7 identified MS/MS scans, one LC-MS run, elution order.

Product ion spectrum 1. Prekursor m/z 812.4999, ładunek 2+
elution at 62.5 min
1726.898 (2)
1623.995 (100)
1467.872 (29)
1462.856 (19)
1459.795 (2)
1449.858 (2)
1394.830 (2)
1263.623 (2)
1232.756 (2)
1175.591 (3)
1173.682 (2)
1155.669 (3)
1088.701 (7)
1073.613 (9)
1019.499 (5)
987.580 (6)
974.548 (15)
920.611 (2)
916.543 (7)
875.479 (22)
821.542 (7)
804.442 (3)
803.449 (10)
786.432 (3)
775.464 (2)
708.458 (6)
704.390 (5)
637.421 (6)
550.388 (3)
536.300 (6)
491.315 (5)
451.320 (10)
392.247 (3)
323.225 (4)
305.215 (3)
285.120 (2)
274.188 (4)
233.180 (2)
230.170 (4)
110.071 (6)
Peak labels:
mz,ion
451.320,y1 +K[+304.2071]
550.388,y2 +V
637.421,y3 +S
708.458,y4 +A
821.542,y5 +L
920.611,y6 +V
1088.701,y8 +PA
1232.756,y10 +GS
392.247,b1 +[+304.2071]-S
536.300,b3 +GS
704.390,b5 +PA
916.543,b7 +VL
987.580,b8 +A
1173.682,b10 +SV
1155.669,b10-18
1623.995,prec
305.215,cleaved tag
Plausible peptides:
* [+304.2071]-SGSPAVLASVK[+304.2071] | very strong, 99%
Modified residues: a TMTpro tag on the N-terminus and a TMTpro tag on K11
Monoisotopic mass: 1622.9853 Da
Explained intensity: 53%
Organism: Rattus norvegicus

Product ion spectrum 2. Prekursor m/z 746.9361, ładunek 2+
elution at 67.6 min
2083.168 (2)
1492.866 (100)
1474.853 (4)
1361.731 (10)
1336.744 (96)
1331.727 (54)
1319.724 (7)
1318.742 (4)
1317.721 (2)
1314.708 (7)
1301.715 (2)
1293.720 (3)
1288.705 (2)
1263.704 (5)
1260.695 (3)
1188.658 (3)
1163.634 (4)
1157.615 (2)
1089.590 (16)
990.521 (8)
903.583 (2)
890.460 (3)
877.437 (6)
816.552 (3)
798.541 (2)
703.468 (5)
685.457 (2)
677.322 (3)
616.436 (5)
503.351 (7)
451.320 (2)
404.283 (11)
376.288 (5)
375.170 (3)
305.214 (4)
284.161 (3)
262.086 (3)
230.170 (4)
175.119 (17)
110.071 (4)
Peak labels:
mz,ion
175.119,y1 +R
677.322,y6
877.437,y8 +SL
990.521,y9 +L
1089.590,y10 +V
404.283,b1 +[+304.2071]-V
503.351,b2 +V
616.436,b3 +L
703.468,b4 +S
816.552,b5 +L
903.583,b6 +S
1318.742,b10
685.457,b4-18
798.541,b5-18
376.288,a1
1492.866,prec
305.214,cleaved tag
Plausible peptides:
* [+304.2071]-VVLSLSTQADR | very strong, 99%
Modified residues: a TMTpro tag on the N-terminus
Monoisotopic mass: 1491.8581 Da
Explained intensity: 47%

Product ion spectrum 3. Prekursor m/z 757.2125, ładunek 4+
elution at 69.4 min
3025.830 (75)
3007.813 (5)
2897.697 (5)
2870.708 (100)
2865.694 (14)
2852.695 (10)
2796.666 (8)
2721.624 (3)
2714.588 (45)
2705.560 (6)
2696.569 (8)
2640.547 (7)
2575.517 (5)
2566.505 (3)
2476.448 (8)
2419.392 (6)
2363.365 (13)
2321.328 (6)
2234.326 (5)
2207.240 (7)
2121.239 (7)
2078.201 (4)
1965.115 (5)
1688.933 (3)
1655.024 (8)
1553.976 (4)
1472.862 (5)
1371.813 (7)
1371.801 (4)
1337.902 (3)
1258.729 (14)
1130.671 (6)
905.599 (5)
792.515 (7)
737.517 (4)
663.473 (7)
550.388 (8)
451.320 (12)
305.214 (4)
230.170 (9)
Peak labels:
mz,ion
451.320,y1 +K[+304.2071]
550.388,y2 +V
663.473,y3 +L
792.515,y4 +E
905.599,y5 +L
1337.902,y6 +K[+304.2071]
1553.976,y8 +SE
1655.024,y9 +T
737.517,b1 +[+304.2071]-K[+304.2071]
1130.671,b4 +YTE
1258.729,b5 +Q
1371.813,b6 +I
1472.862,b7 +T
1688.933,b9 +SE
2121.239,b10 +K[+304.2071]
2234.326,b11 +L
2363.365,b12 +E
2476.448,b13 +L
2575.517,b14 +V
3025.830,prec
305.214,cleaved tag
Plausible peptides:
* [+304.2071]-K[+304.2071]YTEQITSEK[+304.2071]LELVK[+304.2071] | very strong, 99%
Modified residues: a TMTpro tag on the N-terminus, a TMTpro tag on K1, a TMTpro tag on K10 and a TMTpro tag on K15
Monoisotopic mass: 3024.8217 Da
Explained intensity: 45%
Organism: Rattus norvegicus

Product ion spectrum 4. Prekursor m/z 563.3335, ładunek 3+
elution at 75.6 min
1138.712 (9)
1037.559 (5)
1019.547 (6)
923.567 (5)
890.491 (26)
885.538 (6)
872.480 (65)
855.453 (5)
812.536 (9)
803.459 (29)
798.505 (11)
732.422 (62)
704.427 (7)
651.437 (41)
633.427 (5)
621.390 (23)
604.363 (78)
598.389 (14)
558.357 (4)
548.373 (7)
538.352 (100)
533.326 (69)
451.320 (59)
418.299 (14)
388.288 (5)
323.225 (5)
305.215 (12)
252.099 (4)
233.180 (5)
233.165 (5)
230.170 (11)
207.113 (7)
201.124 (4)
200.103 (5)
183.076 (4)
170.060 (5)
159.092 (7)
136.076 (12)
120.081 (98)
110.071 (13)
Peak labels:
mz,ion
451.320,y1 +K[+304.2071]
538.352,y2 +S
651.437,y3 +L
798.505,y4 +F
885.538,y5 +S
418.299,b1 +[+304.2071]-L
533.326,b2 +D
604.363,b3 +A
732.422,b4 +Q
803.459,b5 +A
890.491,b6 +S
1037.559,b7 +F
633.427,y3-18
872.480,b6-18
1019.547,b7-18
704.427,a4
200.103,internal-AQ
201.124,internal-LS
120.081,imm(F)
305.215,cleaved tag
Plausible peptides:
* [+304.2071]-LDAQASFLSK[+304.2071] | very strong, 99%
Modified residues: a TMTpro tag on the N-terminus and a TMTpro tag on K10
Monoisotopic mass: 1686.9802 Da
Explained intensity: 82%
Organism: Rattus norvegicus

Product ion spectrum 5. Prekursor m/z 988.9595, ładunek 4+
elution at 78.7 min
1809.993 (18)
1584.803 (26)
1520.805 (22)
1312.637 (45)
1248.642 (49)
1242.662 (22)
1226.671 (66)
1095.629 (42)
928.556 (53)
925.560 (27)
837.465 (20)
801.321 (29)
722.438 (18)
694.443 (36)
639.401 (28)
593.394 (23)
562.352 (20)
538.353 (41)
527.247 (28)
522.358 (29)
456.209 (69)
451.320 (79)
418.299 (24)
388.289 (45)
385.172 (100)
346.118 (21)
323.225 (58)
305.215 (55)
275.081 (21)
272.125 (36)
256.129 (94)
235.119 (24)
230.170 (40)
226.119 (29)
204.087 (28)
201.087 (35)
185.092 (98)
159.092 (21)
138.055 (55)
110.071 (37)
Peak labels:
mz,ion
451.320,y1 +K[+304.2071]
538.353,y2 +S
639.401,y3 +T
1312.637,y9
185.092,b2 +[+42.0106]-AA
256.129,b3 +A
385.172,b4 +E
456.209,b5 +A
527.247,b6 +A
801.321,b8 +NC[+57.0215]
722.438,y4-64
837.465,y5-64
1248.642,y9-64
1809.993,y11-64
272.125,internal-AAE
346.118,internal-ANC[+57.0215]
305.215,cleaved tag
Plausible peptides:
* [+42.0106]-AAAEAANC[+57.0215]IMEVSC[+57.0215]GQAESSEK[+304.2071]PNAEDM[+15.9949]TSK[+304.2071] | strong, 85%
Modified residues: acetylation on the N-terminus, carbamidomethylation on C8, carbamidomethylation on C14, a TMTpro tag on K22, oxidation on M28 and a TMTpro tag on K31
Monoisotopic mass: 3951.8092 Da
Explained intensity: 51%
Organism: Rattus norvegicus

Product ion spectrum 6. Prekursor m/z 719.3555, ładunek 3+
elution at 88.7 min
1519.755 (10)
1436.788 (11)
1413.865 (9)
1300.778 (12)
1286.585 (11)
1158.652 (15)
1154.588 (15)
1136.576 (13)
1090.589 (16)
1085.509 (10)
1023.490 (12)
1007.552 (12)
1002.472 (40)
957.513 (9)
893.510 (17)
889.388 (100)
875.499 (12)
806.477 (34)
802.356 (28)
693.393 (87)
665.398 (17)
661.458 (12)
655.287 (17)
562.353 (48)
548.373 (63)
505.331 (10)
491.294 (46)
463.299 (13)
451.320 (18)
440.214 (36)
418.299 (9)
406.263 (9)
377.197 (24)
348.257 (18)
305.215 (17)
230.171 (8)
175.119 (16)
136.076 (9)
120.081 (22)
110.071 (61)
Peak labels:
mz,ion
175.119,y1 +R
377.197,y3 +MA
655.287,y5 +YD
802.356,y6 +F
889.388,y7 +S
1002.472,y8 +I
406.263,b1 +[+304.2071]-T
505.331,b2 +V
562.353,b3 +G
693.393,b4 +M
806.477,b5 +L
893.510,b6 +S
1007.552,b7 +N
1154.588,b8 +M[+15.9949]
1085.509,y9-64
1286.585,y11-64
875.499,b6-18
1090.589,b8-64
1136.576,b8-18
665.398,a4
120.081,imm(F)
136.076,imm(Y)
305.215,cleaved tag
Plausible peptides:
* [+304.2071]-TVGMLSNM[+15.9949]ISFYDMAR | very strong, 99%
Modified residues: a TMTpro tag on the N-terminus and oxidation on M8
Monoisotopic mass: 2155.0437 Da
Explained intensity: 62%
Organism: Rattus norvegicus

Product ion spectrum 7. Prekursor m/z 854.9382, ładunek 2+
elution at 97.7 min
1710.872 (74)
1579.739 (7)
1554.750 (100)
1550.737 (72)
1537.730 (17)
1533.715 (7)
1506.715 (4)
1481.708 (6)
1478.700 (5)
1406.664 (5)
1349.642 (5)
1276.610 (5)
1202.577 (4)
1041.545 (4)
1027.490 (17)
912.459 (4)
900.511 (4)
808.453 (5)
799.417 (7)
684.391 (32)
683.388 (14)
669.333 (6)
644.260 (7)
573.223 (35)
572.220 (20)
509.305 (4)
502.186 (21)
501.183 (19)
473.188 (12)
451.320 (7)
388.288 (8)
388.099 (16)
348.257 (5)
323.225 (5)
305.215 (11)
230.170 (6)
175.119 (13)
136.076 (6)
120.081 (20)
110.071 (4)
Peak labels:
mz,ion
175.119,y1 +R
683.388,y5
509.305,b2 +[+304.2071]-GF
669.333,b3 +C[+57.0215]
120.081,imm(F)
305.215,cleaved tag
Plausible peptides:
* [+304.2071]-GFC[+57.0215]LEDFTFLR | strong, 90%
Modified residues: a TMTpro tag on the N-terminus and carbamidomethylation on C3
Monoisotopic mass: 1707.8615 Da
Explained intensity: 11%

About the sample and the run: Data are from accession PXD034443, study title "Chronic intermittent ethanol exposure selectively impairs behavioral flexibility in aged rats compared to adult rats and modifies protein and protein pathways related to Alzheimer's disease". The sample was prepared from Rattus norvegicus. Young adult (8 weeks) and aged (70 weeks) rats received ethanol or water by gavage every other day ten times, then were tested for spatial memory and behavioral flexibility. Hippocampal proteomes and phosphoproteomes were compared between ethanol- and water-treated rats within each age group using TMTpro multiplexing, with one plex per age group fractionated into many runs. Experimental condition: material: hippocampus; time: young adult (8 weeks old at start); tmt mix: ethanol gavage and water gavage rats; fraction: 11. Proteolysis: trypsin. Spectrometer: Q Exactive HF.